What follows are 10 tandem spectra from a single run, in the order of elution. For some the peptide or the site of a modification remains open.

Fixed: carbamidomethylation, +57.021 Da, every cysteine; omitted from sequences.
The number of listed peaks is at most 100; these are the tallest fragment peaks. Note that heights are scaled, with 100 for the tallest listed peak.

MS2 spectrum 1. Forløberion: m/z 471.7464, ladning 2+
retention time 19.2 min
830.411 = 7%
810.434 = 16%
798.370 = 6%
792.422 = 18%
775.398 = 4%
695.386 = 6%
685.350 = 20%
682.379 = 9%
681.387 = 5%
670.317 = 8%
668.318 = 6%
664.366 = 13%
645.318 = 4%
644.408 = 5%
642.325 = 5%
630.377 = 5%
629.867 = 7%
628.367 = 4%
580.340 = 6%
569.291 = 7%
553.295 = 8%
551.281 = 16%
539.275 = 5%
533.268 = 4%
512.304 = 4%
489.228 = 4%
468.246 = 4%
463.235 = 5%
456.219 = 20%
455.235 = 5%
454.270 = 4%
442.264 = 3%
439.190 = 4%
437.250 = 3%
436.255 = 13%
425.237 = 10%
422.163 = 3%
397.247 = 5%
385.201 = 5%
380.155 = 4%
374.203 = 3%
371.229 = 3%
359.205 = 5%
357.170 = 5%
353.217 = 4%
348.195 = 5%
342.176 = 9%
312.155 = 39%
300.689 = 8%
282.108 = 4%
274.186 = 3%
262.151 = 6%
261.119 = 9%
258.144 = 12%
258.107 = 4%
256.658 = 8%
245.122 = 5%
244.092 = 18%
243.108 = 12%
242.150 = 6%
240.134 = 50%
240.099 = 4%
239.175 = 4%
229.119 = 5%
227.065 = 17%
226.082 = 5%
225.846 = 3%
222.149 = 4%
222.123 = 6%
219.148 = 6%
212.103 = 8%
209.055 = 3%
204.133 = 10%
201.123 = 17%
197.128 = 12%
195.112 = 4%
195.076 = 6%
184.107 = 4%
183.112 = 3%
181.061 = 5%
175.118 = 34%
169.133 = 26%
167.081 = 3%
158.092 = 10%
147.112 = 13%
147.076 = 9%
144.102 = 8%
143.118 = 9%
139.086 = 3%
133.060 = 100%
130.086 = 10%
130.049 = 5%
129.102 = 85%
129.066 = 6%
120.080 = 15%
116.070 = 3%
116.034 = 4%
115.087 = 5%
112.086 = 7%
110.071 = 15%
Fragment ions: 116.034 y1-NH3; 133.060 y1; 240.134 b2-H2O; 243.108 y2-H2O; 244.092 y2-NH3; 258.144 b2; 261.119 y2; 312.155 internal PVD; 374.203 y3; 425.237 internal PVDL; 436.255 b4-H2O; 454.270 b4; 463.235 precursor-NH3++; 489.228 y4; 551.281 b5-H2O; 553.295 internal PVDLQ; 569.291 b5; 664.366 b6-H2O; 668.318 y6-NH3; 682.379 b6; 685.350 y6; 792.422 b7-H2O; 810.434 b7
Best match: EKPVDLQN, 98%
Mass error: -3.8 ppm
Share of listed intensity explained: 40%
Protein match: SWI/SNF complex subunit SMARCC1 (SMARCC1, Q92922)
Cleavage: one end was not made by the enzyme

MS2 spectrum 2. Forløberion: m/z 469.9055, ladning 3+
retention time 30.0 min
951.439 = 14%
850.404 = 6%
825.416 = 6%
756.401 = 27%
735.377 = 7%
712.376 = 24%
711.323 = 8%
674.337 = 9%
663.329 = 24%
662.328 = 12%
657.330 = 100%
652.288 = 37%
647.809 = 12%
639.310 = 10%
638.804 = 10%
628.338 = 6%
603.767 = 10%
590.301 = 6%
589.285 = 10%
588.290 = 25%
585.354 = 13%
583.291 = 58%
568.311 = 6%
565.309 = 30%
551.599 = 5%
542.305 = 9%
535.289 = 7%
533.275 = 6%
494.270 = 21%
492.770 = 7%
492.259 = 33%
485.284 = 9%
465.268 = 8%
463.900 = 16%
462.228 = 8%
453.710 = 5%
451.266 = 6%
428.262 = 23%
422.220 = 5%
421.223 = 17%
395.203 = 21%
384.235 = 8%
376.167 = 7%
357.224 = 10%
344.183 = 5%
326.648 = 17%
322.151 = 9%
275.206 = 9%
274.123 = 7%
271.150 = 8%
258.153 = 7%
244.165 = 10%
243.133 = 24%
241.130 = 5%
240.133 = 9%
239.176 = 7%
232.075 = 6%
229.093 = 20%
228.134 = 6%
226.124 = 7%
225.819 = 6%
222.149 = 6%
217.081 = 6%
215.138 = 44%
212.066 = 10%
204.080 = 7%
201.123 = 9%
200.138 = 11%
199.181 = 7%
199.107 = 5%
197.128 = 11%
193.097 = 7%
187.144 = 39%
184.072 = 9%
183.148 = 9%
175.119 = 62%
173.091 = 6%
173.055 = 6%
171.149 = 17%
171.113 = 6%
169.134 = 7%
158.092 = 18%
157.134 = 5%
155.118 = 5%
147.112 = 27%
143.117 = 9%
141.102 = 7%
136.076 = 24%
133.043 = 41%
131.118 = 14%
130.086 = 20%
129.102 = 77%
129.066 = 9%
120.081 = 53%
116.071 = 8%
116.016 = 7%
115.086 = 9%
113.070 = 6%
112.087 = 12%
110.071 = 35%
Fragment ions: 129.102 y1-H2O; 130.086 y1-NH3; 147.112 y1; 215.138 a2; 243.133 b2; 275.206 y2; 344.183 b3; 463.900 precursor-H2O+++; 535.289 y4; 583.291 y10++; 638.804 y11-H2O++; 639.310 y11-H2O++ M+1; 647.809 y11++; 735.377 y6; 850.404 y7; 951.439 y8
Best match: LETLTDAEMEKK, 99%
Mass error: -1.2 ppm
Share of listed intensity explained: 23%
Protein match: SWI/SNF-related matrix-associated actin-dependent regulator of chromatin subfamily B member 1 (SMARCB1, Q12824)
Cleavage: one end was not made by the enzyme

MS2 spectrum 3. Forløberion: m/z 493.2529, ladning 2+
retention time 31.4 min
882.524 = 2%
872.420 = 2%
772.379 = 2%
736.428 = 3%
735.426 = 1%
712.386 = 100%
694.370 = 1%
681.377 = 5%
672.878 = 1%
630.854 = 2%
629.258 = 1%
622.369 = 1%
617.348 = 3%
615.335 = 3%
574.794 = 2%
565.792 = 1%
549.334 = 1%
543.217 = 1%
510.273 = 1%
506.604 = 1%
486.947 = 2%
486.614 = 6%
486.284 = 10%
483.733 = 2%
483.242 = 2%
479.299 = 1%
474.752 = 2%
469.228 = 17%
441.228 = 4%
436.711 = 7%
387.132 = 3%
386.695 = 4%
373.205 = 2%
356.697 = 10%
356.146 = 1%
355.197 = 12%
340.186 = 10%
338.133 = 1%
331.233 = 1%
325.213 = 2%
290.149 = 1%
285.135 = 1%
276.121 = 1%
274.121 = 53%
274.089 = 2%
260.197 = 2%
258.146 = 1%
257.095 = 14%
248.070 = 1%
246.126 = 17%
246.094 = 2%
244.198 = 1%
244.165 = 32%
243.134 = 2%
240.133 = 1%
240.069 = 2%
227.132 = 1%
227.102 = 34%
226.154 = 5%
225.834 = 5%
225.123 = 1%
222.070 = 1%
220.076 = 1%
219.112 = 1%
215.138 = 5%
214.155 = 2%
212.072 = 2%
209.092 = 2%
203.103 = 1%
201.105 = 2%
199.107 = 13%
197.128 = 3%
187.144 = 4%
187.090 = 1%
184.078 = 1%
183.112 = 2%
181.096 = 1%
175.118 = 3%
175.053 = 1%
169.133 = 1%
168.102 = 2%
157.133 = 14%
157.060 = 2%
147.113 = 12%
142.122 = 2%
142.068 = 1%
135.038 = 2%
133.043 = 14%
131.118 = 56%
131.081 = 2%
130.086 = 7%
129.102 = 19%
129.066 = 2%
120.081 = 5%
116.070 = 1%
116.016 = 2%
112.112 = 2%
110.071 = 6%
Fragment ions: 129.102 y1-H2O; 130.086 y1-NH3; 133.043 immonium C(cam); 147.113 y1; 199.107 internal PE-CO; 209.092 internal PE-H2O; 215.138 internal EI-CO; 225.123 internal EI-H2O; 226.154 y2-H2O; 227.102 internal PE; 243.134 internal EI; 244.165 y2; 246.126 a2; 274.121 b2; 340.186 internal PEI; 355.197 y3-H2O; 356.697 y6++; 373.205 y3; 387.132 internal CPE; 436.711 y7++; 469.228 internal PEIE; 615.335 y5; 694.370 y6-H2O; 712.386 y6; 872.420 y7
Best match: LCPEIEPK, 99%
Mass error: -3.8 ppm
Share of listed intensity explained: 62%
Protein match: SWI/SNF complex subunit SMARCC2 (SMARCC2, Q8TAQ2)
Cleavage: one end was not made by the enzyme

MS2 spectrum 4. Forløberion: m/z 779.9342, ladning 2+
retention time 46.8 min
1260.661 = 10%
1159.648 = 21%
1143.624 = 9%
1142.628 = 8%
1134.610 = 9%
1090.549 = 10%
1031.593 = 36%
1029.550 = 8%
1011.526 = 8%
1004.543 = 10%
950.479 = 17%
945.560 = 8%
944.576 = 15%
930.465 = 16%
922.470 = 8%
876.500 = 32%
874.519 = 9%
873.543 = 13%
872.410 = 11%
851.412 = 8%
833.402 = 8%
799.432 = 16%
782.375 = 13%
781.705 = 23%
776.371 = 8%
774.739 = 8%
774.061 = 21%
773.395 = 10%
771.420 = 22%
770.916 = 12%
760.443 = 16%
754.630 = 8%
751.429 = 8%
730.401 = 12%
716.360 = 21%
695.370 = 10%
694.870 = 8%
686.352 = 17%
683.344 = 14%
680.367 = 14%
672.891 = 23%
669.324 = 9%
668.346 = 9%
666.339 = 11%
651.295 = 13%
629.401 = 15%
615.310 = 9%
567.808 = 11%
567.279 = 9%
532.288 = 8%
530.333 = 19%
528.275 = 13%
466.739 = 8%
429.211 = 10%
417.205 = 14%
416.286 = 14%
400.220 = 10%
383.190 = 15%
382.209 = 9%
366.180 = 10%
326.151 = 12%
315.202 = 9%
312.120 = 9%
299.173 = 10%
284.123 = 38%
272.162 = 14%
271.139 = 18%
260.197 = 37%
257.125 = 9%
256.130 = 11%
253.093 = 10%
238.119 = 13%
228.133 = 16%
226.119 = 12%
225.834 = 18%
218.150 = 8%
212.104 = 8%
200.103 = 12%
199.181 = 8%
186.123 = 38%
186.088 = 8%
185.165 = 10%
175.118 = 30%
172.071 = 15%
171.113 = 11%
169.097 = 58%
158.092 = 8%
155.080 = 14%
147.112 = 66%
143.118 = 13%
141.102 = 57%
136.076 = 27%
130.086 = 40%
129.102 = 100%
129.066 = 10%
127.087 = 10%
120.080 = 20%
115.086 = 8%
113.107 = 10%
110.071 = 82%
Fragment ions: none made
Best match: no peptide assigned

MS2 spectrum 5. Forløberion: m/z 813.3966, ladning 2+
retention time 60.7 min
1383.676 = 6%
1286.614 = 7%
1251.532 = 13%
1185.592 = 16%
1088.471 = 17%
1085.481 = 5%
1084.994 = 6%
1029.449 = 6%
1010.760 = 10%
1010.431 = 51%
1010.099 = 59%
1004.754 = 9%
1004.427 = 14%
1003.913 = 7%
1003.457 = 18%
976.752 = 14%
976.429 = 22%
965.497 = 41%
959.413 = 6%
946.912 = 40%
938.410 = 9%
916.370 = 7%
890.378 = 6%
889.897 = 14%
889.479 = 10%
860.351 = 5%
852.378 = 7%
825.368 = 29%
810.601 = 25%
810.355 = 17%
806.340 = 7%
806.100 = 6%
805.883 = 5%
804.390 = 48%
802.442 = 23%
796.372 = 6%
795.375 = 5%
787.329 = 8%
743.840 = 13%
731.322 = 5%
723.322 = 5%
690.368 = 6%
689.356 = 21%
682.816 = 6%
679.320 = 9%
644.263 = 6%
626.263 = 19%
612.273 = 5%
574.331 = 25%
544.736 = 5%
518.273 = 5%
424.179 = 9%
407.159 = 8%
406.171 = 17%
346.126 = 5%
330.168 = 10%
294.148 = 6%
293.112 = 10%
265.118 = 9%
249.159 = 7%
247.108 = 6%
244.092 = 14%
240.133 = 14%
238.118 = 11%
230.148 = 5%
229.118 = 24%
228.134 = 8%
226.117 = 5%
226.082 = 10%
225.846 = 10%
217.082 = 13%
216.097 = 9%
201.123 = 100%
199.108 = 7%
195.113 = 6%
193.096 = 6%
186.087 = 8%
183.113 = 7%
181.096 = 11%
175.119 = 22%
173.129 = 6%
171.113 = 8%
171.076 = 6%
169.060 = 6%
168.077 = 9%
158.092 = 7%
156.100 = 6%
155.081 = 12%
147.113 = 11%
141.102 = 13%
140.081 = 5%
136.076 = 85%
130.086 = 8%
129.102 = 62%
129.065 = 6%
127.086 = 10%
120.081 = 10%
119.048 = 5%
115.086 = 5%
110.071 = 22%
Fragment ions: none made
Best match: unidentified

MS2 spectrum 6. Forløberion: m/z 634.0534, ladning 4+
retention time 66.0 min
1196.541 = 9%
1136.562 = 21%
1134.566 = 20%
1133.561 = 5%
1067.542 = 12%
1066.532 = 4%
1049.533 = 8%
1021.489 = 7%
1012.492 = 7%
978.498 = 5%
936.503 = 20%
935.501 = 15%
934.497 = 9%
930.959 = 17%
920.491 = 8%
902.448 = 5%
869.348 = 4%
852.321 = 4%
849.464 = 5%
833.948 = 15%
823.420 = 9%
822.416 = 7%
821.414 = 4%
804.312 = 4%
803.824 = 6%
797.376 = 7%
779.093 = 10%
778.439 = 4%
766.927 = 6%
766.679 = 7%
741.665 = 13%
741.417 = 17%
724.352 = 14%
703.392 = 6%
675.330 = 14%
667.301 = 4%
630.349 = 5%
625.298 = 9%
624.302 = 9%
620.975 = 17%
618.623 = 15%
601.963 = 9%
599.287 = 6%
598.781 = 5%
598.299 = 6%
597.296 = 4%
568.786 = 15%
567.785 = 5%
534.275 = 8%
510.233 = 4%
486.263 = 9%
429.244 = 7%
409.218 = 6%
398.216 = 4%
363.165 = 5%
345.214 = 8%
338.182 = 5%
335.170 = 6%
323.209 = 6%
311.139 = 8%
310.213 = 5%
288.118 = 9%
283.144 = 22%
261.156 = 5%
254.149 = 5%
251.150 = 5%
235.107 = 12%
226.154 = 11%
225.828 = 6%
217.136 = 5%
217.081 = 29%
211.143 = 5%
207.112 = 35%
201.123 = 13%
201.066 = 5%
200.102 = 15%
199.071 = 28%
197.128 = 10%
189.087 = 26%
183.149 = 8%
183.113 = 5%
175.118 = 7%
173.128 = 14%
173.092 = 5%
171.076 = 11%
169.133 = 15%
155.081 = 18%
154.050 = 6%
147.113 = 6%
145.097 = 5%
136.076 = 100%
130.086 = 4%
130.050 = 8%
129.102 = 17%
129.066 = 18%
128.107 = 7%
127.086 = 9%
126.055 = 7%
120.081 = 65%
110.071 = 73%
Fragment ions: 110.071 immonium H; 120.081 immonium F; 129.066 b2; 129.102 y1-H2O; 130.086 y1-NH3; 136.076 immonium Y; 147.113 y1; 200.102 b3; 335.170 a4; 345.214 y3; 363.165 b4; 398.216 internal FIH; 510.233 b5; 601.963 y15+++; 620.975 y16+++; 667.301 y11++; 675.330 y17+++; 724.352 y18+++; 797.376 y13++; 902.448 y15++; 930.959 y16++; 1012.492 y17++; 1196.541 y10
Best match: GAAYFYGPIFIHPEETEHEPTK, 99%
Mass error: -4.6 ppm
Share of listed intensity explained: 37%
Protein match: Protein polybromo-1 (PBRM1, Q86U86)
Cleavage: one end was not made by the enzyme

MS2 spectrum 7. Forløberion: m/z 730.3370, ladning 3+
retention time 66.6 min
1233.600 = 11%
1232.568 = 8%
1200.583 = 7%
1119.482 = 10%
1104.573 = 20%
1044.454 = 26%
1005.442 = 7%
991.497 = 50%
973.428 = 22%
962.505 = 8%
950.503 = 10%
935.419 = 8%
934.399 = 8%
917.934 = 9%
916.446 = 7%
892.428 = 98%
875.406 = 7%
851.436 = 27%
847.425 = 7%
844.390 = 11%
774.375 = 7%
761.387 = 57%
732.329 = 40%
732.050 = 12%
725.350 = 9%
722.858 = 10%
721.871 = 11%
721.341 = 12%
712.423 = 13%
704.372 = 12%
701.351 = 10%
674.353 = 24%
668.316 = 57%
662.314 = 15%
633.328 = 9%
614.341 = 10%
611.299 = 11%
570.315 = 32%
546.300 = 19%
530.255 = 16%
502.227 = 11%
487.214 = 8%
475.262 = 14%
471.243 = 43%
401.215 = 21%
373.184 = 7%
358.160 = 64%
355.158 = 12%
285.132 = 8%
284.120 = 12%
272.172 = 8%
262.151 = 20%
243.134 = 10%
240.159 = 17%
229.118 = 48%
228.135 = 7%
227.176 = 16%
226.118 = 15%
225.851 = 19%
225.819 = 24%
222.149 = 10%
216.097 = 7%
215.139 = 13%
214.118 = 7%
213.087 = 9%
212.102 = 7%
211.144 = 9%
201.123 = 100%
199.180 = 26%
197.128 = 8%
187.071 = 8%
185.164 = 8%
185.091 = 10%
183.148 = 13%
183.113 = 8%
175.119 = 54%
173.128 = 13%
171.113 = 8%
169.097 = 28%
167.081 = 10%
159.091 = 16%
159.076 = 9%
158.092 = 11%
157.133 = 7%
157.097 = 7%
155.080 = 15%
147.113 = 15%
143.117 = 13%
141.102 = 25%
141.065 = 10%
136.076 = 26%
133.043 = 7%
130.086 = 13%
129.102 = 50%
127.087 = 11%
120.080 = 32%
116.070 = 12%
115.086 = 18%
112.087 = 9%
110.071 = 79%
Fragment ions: none made
Best match: no reliable match

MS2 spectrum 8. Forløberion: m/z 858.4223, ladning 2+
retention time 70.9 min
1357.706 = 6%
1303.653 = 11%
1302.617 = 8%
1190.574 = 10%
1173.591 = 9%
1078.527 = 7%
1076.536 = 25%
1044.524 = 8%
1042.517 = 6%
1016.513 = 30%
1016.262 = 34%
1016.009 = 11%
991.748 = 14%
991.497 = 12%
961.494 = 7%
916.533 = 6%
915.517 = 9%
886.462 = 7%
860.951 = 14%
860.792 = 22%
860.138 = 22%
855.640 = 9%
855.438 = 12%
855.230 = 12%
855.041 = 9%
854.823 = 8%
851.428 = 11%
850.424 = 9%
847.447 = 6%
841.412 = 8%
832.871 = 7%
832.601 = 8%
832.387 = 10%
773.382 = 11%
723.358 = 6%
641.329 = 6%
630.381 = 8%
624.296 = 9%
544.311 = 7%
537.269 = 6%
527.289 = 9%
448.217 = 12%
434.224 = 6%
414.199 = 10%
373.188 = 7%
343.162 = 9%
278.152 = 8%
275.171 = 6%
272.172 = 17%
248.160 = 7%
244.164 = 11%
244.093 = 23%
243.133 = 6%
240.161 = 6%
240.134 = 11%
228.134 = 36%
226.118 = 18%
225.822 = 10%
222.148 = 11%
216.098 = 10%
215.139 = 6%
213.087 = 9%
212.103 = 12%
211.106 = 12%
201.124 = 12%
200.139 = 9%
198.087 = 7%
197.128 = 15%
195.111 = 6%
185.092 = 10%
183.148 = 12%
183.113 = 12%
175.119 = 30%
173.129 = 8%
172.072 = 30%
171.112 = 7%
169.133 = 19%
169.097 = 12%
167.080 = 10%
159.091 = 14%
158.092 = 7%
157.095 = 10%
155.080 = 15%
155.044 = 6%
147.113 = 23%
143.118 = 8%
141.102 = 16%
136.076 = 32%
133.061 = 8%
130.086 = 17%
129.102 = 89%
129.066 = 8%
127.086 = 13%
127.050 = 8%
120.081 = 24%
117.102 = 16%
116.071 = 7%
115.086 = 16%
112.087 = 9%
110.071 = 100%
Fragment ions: 112.087 immonium R-NH3; 129.102 y1-H2O; 130.086 y1-NH3; 147.113 y1; 155.044 b2-NH3; 159.091 immonium W; 172.072 b2; 278.152 y2; 414.199 b4; 630.381 y5; 915.517 y7; 1173.591 y9
Best match: GNLEEEEWVRPVMK, 85%
Mass error: -2.8 ppm
Share of listed intensity explained: 17%
Protein match: SWI/SNF complex subunit SMARCC2 (SMARCC2, Q8TAQ2)
Cleavage: one end was not made by the enzyme

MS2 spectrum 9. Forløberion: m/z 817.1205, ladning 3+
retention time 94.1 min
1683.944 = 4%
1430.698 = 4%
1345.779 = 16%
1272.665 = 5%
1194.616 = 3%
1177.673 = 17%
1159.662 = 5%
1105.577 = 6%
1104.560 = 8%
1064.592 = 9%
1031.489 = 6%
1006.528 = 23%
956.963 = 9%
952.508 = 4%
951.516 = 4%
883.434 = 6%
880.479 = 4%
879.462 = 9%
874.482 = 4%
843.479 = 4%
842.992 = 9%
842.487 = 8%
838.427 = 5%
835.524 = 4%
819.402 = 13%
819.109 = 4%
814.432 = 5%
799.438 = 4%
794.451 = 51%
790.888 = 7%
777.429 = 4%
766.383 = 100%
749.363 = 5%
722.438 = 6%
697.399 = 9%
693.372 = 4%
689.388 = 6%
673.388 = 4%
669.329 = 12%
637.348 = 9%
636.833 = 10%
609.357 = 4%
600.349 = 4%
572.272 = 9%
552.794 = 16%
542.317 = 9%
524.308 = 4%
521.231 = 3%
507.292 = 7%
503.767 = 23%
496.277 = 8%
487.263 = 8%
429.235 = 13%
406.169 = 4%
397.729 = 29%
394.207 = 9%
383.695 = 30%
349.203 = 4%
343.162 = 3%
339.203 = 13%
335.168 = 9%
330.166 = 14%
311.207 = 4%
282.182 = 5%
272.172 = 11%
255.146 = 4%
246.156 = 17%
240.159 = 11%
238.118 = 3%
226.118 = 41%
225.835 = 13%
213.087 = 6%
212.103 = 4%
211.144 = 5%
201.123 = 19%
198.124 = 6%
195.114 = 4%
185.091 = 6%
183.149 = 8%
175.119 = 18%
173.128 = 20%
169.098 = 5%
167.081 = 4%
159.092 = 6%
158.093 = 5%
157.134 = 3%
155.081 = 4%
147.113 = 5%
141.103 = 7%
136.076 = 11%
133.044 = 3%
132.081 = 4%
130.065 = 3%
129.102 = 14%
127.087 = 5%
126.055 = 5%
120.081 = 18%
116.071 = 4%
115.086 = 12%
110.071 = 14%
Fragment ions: 158.093 y1-NH3; 175.119 y1; 212.103 internal PGG; 238.118 y4++; 246.156 y2; 282.182 internal LPA; 335.168 y6++; 339.203 internal PQI; 343.162 internal GPST; 383.695 y7++; 394.207 internal PAPQ; 507.292 internal PAPQI; 521.231 internal PPPNN(deam); 524.308 b11-NH3++; 552.794 y10++; 572.272 y5; 636.833 y12++; 669.329 y6; 673.388 b14++; 693.372 y13++; 749.363 y7-NH3; 766.383 y7; 777.429 b16-NH3++; 842.487 b17++; 842.992 b17++ M+1; 879.462 y8; 1104.560 y10; 1272.665 y12; 1345.779 b14
Best match: RGPSTPGGKLILPAPQIPPPNN(deam)AR, 70%; alternatively RGPSTPGGKLILPAPQIPPPN(deam)NAR, 15%
Protein match: AT-rich interactive domain-containing protein 2 (ARID2, Q68CP9)

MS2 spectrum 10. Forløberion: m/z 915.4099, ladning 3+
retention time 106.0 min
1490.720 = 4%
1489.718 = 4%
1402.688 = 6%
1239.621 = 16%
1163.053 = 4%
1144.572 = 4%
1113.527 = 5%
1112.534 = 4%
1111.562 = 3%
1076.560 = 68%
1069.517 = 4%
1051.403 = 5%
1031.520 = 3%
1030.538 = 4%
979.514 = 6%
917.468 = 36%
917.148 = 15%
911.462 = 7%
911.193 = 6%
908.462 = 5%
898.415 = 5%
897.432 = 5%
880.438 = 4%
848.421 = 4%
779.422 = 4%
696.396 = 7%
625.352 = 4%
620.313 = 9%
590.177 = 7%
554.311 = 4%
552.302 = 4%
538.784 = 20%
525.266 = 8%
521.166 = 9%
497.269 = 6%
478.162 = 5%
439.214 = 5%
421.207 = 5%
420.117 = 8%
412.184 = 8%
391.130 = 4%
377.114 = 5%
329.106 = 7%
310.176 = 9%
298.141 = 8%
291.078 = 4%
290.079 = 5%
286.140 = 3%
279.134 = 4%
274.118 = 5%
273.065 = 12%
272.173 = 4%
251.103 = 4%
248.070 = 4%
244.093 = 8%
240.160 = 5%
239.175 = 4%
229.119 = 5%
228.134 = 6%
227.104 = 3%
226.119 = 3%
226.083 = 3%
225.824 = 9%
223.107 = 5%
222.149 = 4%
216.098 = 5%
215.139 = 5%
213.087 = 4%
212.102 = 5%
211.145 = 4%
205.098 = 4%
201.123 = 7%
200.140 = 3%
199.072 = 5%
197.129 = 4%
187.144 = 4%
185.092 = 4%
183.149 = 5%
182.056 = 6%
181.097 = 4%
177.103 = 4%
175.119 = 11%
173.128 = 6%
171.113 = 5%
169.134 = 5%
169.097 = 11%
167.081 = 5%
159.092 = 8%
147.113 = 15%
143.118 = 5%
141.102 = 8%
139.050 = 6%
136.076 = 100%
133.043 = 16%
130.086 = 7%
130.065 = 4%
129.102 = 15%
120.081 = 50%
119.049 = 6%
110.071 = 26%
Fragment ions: 120.081 immonium F; 129.102 y1-H2O; 130.086 y1-NH3; 133.043 immonium C(cam); 136.076 immonium Y; 141.102 internal PA-CO; 143.118 internal LG-CO; 147.113 y1; 169.097 internal PA; 171.113 internal LG; 177.103 internal GF-CO; 200.140 internal NL-CO; 201.123 internal DL-CO; 205.098 internal GF; 216.098 internal SQ; 223.107 internal SY-CO; 228.134 internal NL; 229.119 internal DL; 244.093 internal QD; 251.103 internal SY; 273.065 b2-H2O; 286.140 internal DLG; 290.079 internal CE; 291.078 b2; 298.141 internal PAE; 310.176 y2; 391.130 internal CET; 412.184 internal PAEN; 420.117 b3; 421.207 y3-H2O; 439.214 y3; 478.162 internal CETS; 521.166 b4; 525.266 internal PAENL; 538.784 y9++; 552.302 y4; 620.313 y10++; 779.422 y6; 908.462 y7; 979.514 y8; 1051.403 b9; 1076.560 y9; 1112.534 y19++; 1163.053 y20++; 1239.621 y10; 1402.688 y11; 1489.718 y12; 1490.720 y12 M+1
Best match: (carb)-SCETSSQDLGFSYYPAENLIEYK, 90%
Mass error: +4.3 ppm
Share of listed intensity explained: 62%
Protein match: PHD finger protein 10 (PHF10, Q8WUB8)

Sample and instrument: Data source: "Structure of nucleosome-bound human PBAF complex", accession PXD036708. Taxon: Homo sapiens. Structural study of the recombinant 13-subunit human PBAF chromatin remodeling complex bound to an in vitro acetylated nucleosome in the ADP-BeF3 state. Cross-linking mass spectrometry of the PBAF-nucleosome complex supported cryo-EM model building; the three runs are repeat injections of one cross-linked sample. PBAF (expressed in Expi293F cells) mixed 1:1 with acetylated nucleosome plus ADP-BeF3, cross-linked with DSS, acetone precipitated, reduced, alkylated, trypsin digested, C18 desalted; EASY-nLC, Q Exactive DDA, pLink2 analysis. Conditions of this sample: strain: Expi293F; material: purified recombinant PBAF complex bound to acetylated nucleosome; treatment: DSS cross-linking with ADP-BeF3. Cleavage enzyme: trypsin. The fragmentation method was HCD, and the measurements were made on Q Exactive.